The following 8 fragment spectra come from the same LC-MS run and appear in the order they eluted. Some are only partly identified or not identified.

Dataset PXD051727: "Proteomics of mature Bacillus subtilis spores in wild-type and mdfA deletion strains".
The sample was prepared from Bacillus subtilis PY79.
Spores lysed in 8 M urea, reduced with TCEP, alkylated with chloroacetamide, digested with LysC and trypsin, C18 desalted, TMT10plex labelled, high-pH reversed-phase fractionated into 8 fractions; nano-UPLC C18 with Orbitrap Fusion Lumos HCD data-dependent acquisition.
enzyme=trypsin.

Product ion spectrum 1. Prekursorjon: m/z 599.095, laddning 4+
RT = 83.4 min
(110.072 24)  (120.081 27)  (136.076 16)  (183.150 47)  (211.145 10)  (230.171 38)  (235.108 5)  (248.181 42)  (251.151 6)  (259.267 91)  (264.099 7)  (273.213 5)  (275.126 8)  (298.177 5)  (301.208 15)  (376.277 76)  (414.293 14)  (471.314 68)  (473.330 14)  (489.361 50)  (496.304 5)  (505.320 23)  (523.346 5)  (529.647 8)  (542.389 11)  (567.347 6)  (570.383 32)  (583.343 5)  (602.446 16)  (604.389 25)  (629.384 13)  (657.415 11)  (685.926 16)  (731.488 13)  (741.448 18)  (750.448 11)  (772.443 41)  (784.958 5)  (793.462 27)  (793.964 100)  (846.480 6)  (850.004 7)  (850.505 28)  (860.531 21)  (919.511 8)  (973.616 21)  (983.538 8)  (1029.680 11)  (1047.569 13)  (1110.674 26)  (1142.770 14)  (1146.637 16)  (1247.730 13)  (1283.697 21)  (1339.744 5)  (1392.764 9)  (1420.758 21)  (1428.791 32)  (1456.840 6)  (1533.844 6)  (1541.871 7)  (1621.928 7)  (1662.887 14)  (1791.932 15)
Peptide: [+229.1629]-AIGVSN[+0.9840]FQVHHLEELLK[+229.1629]
Est. probability: 0.99
Elemental formula: C104[13C]8H179N25[15N]2O30
Monoisotopic mass: 2392.3520 Da
Matched intensity: 52%
Bonds covered: 16 of 16
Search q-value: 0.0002
Species: Bacillus subtilis
Marked peaks:
  376.277 y1
  489.361 y2
  602.446 y3
  731.488 y4
  860.531 y5
  973.616 y6
  1110.674 y7
  1247.730 y8
  1621.928 y11
  301.208 b1
  414.293 b2
  471.314 b3
  570.383 b4
  657.415 b5
  772.443 b6
  919.511 b7
  1047.569 b8
  1146.637 b9
  1283.697 b10
  1420.758 b11
  1533.844 b12
  1662.887 b13
  1791.932 b14
  1456.840 y10-H2O
  273.213 a1
  542.389 a4
  1392.764 a11
  251.151 internal-HL
  275.126 internal-HH
  110.072 immonium H
  120.081 immonium F
  230.171 tag ion

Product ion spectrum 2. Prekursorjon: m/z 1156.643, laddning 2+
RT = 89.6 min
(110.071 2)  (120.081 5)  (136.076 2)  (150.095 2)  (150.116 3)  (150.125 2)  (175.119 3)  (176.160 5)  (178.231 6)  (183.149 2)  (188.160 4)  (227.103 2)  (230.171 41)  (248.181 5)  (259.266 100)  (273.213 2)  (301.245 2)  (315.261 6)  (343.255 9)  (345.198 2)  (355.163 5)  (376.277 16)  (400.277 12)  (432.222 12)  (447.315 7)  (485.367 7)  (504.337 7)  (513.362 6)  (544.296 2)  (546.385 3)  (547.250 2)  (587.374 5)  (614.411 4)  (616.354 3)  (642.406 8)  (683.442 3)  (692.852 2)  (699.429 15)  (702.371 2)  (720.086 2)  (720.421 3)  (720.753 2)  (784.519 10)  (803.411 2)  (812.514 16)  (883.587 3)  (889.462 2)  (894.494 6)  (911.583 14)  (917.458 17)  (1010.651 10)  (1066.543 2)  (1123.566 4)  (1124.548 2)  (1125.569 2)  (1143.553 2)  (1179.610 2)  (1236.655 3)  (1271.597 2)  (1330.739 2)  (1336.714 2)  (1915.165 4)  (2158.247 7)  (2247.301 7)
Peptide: [+229.1629]-LGIEGLVVIGGDGSYM[+15.9949]GAK[+229.1629] with an M+2 precursor
Est. probability: 0.99
Elemental formula: C97[13C]8H174N22[15N]2O31S
Monoisotopic mass: 2309.2707 Da
Matched intensity: 47%
Bonds covered: 11 of 18
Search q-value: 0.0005
Species: Bacillus subtilis
Marked peaks:
  376.277 y1
  447.315 y2
  504.337 y3
  343.255 b1
  400.277 b2
  513.362 b3
  642.406 b4
  699.429 b5
  812.514 b6
  911.583 b7
  1010.651 b8
  587.374 y4-CH4SO
  894.494 y7-CH4SO
  1066.543 y9-CH4SO
  1123.566 y10-CH4SO
  1236.655 y11-CH4SO
  315.261 a1
  485.367 a3
  614.411 a4
  784.519 a6
  883.587 a7
  136.076 immonium Y
  230.171 tag ion

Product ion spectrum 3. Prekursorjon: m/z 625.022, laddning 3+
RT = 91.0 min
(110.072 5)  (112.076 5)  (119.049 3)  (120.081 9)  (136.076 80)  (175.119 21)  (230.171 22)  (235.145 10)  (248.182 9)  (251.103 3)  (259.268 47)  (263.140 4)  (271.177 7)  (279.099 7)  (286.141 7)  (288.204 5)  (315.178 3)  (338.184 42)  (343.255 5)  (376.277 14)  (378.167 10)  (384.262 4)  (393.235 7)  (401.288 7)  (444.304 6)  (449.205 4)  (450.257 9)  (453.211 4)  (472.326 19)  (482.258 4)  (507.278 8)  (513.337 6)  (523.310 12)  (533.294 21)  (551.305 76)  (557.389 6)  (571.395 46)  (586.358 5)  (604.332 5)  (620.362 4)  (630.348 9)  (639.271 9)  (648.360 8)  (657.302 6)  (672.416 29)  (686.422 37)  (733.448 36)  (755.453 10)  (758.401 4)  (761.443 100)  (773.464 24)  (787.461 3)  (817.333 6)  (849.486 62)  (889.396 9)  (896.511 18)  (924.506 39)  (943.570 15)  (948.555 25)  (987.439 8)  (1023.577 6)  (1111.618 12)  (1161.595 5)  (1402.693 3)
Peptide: [+229.1629]-YGTPLYVYDVALIR with an M+1 precursor
Est. probability: 0.99
Elemental formula: C87[13C]4H139N18[15N]O23
Monoisotopic mass: 1871.0396 Da
Matched intensity: 70%
Bonds covered: 13 of 13
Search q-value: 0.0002
Species: Bacillus subtilis
Marked peaks:
  175.119 y1
  288.204 y2
  401.288 y3
  472.326 y4
  571.395 y5
  686.422 y6
  849.486 y7
  948.555 y8
  1111.618 y9
  393.235 b1
  450.257 b2
  551.305 b3
  648.360 b4
  761.443 b5
  924.506 b6
  1023.577 b7
  271.177 y2-NH3
  384.262 y3-NH3
  533.294 b3-H2O
  630.348 b4-H2O
  523.310 a3
  620.362 a4
  733.448 a5
  896.511 a6
  235.145 internal-YV-CO
  251.103 internal-YD-CO
  263.140 internal-YV
  279.099 internal-YD
  286.141 internal-DVA
  378.167 internal-VYD
  449.205 internal-YDVA
  136.076 immonium Y
  230.171 tag ion

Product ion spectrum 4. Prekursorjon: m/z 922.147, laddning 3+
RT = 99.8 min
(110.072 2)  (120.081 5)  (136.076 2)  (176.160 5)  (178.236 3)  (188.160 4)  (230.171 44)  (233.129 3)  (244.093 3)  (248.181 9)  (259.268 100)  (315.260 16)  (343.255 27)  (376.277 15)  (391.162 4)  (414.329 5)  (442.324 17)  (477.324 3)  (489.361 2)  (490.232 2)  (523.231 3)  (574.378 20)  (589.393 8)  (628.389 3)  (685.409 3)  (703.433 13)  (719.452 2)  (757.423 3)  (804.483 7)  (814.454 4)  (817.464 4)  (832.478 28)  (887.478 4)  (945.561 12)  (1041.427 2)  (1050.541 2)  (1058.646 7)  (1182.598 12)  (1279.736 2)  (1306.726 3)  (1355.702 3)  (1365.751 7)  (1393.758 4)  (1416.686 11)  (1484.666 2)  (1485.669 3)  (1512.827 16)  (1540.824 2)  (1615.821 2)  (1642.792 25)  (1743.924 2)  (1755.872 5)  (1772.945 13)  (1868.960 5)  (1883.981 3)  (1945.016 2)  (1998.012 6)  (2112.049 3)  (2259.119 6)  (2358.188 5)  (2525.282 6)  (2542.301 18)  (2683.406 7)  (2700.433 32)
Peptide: [+229.1629]-LVFNEILPESFPYM[+15.9949]NEPTK[+229.1629] plus a sodium ion in place of a proton (+21.982 Da), site not determined
Est. probability: 0.90
Species: Bacillus subtilis
Marked peaks:
  376.277 y1
  477.324 y2
  574.378 y3
  817.464 y5
  343.255 b1
  442.324 b2
  589.393 b3
  703.433 b4
  832.478 b5
  945.561 b6
  1058.646 b7
  1306.726 b9
  1393.758 b10
  1540.824 b11
  685.409 y4-H2O
  1642.792 y12-CH4SO
  1755.872 y13-CH4SO
  1868.960 y14-CH4SO
  1998.012 y15-CH4SO
  2112.049 y16-CH4SO
  2259.119 y17-CH4SO
  2358.188 y18-CH4SO
  1883.981 b14-CH4SO
  315.260 a1
  414.329 a2
  804.483 a5
  1512.827 a11
  391.162 internal-FNE
  490.232 internal-VFNE
  120.081 immonium F
  136.076 immonium Y
  230.171 tag ion

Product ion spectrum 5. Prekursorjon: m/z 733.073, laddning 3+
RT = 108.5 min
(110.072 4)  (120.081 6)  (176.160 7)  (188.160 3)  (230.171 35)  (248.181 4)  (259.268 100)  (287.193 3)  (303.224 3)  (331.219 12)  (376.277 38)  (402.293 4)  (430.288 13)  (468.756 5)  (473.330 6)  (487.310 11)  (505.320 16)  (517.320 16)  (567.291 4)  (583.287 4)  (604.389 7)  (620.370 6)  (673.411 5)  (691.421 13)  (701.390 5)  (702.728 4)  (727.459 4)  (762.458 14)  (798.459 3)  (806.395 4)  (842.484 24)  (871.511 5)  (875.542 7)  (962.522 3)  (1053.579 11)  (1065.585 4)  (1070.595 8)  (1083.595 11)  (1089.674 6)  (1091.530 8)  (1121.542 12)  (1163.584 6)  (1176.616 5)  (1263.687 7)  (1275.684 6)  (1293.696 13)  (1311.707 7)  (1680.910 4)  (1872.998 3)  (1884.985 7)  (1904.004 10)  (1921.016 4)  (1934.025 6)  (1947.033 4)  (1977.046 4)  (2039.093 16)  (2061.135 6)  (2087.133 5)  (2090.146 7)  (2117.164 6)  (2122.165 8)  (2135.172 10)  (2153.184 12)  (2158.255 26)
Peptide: [+229.1629]-TVSPLDIDTIIASVEK[+229.1629] and a calcium ion in place of two protons (+37.947 Da), position not fixed by the fragments
Est. probability: 0.90
Species: Bacillus subtilis
Marked peaks:
  376.277 y1
  505.320 y2
  604.389 y3
  691.421 y4
  762.458 y5
  875.542 y6
  1089.674 y8
  1680.910 y13
  331.219 b1
  430.288 b2
  517.320 b3
  727.459 b5
  842.484 b6
  487.310 y2-H2O
  673.411 y4-H2O
  303.224 a1
  402.293 a2
  230.171 tag ion

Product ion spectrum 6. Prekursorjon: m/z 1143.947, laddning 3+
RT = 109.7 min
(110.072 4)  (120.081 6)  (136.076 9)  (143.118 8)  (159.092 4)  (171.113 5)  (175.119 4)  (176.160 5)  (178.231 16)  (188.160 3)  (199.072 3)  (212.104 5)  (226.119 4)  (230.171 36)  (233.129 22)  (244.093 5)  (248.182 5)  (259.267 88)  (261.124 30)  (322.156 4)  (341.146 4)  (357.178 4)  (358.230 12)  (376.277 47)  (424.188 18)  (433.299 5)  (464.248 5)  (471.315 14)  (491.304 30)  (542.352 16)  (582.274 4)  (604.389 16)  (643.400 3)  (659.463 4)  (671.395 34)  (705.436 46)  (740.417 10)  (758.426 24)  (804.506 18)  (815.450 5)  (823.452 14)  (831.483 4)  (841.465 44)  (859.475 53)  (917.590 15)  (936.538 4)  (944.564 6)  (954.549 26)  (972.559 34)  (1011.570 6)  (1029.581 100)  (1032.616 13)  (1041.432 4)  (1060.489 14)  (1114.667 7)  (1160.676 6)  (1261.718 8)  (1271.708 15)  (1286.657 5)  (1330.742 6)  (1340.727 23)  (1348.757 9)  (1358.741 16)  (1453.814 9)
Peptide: [+229.1629]-QLAESTIGIESIPYYWSTQDLVTIDK[+229.1629] with an M+1 precursor
Est. probability: 0.99
Elemental formula: C151[13C]8H248N32[15N]2O49
Monoisotopic mass: 3427.8168 Da
Matched intensity: 78%
Bonds covered: 20 of 25
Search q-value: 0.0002
Species: Bacillus subtilis
Marked peaks:
  376.277 y1
  491.304 y2
  604.389 y3
  705.436 y4
  804.506 y5
  917.590 y6
  1032.616 y7
  1160.676 y8
  1261.718 y9
  1348.757 y10
  358.230 b1
  471.315 b2
  542.352 b3
  671.395 b4
  758.426 b5
  859.475 b6
  972.559 b7
  1029.581 b8
  1271.708 b10
  1358.741 b11
  1330.742 y10-H2O
  740.417 b5-H2O
  841.465 b6-H2O
  954.549 b7-H2O
  1011.570 b8-H2O
  1340.727 b11-H2O
  1453.814 b12-H2O
  643.400 a4
  831.483 a6
  944.564 a7
  143.118 internal-IG-CO
  171.113 internal-IG
  233.129 internal-PY-CO
  244.093 internal-QD
  261.124 internal-PY
  357.178 internal-QDL
  424.188 internal-PYY
  136.076 immonium Y
  159.092 immonium W
  230.171 tag ion

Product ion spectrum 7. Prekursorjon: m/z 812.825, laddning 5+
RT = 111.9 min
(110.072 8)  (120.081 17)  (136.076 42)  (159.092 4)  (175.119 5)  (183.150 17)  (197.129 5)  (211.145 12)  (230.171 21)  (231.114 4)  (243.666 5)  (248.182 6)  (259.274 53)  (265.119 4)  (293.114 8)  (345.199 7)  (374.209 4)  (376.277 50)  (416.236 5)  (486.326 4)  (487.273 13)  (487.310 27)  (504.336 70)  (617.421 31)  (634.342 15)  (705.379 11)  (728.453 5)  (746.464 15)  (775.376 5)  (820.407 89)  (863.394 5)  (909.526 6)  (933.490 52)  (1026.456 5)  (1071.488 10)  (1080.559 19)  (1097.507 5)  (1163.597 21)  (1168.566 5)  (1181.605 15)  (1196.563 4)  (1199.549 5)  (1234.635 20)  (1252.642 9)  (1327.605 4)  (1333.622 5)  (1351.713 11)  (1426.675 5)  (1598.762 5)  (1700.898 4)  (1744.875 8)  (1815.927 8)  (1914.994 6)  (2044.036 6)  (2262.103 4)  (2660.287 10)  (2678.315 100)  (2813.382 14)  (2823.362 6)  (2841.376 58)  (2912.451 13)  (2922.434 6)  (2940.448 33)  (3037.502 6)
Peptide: [+229.1629]-DAAFADIFTAVQQHAVEAERYDYVPLYEIQK[+229.1629] with an M+1 precursor
Est. probability: 0.99
Elemental formula: C181[13C]8H282N42[15N]2O55
Monoisotopic mass: 4058.0831 Da
Matched intensity: 85%
Bonds covered: 23 of 30
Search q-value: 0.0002
Species: Bacillus subtilis
Marked peaks:
  376.277 y1
  504.336 y2
  617.421 y3
  746.464 y4
  909.526 y5
  345.199 b1
  416.236 b2
  487.273 b3
  634.342 b4
  705.379 b5
  820.407 b6
  933.490 b7
  1080.559 b8
  1181.605 b9
  1252.642 b10
  1351.713 b11
  1815.927 b15
  1914.994 b16
  2044.036 b17
  2678.315 b22
  2841.376 b23
  2940.448 b24
  3037.502 b25
  486.326 y2-H2O
  487.310 y2-NH3
  728.453 y4-H2O
  1163.597 b9-H2O
  1234.635 b10-H2O
  2660.287 b22-H2O
  2823.362 b23-H2O
  2922.434 b24-H2O
  2813.382 a23
  2912.451 a24
  183.150 internal-PL-CO
  197.129 internal-VP
  211.145 internal-PL
  265.119 internal-YE-CO
  293.114 internal-YE
  374.209 internal-PLY
  110.072 immonium H
  120.081 immonium F
  136.076 immonium Y
  230.171 tag ion

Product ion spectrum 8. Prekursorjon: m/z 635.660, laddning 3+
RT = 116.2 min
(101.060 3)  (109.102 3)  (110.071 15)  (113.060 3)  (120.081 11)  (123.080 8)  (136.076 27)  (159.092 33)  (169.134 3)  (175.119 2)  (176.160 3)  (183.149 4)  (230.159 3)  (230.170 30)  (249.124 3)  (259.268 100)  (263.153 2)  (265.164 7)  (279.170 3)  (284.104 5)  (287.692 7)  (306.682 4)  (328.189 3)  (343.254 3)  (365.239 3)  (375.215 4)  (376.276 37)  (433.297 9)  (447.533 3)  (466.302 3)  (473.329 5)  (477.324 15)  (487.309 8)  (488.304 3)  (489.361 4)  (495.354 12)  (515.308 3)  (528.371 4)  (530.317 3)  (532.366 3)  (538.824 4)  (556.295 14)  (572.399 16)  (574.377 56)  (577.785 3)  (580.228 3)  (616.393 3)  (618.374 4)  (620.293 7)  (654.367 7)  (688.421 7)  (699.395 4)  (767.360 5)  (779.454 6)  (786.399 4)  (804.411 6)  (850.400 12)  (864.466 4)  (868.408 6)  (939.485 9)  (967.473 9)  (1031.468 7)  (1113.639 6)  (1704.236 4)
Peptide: [+229.1629]-M[+15.9949]QN[+0.9840]FTYWNPTK[+229.1629]
Est. probability: 0.80
Close rivals: [+229.1629]-M[+15.9949]Q[+0.9840]NFTYWNPTK[+229.1629] (0.20)
Species: Bacillus subtilis
Marked peaks for the leading candidate:
  376.276 y1
  477.324 y2
  574.377 y3
  287.692 y3(2+)
  688.421 y4
  620.293 b3
  767.360 b4
  868.408 b5
  1031.468 b6
  230.159 y2-H2O(2+)
  556.295 b3-CH4SO
  804.411 b5-CH4SO
  850.400 b5-H2O
  967.473 b6-CH4SO
  120.081 immonium F
  136.076 immonium Y
  159.092 immonium W
  230.170 tag ion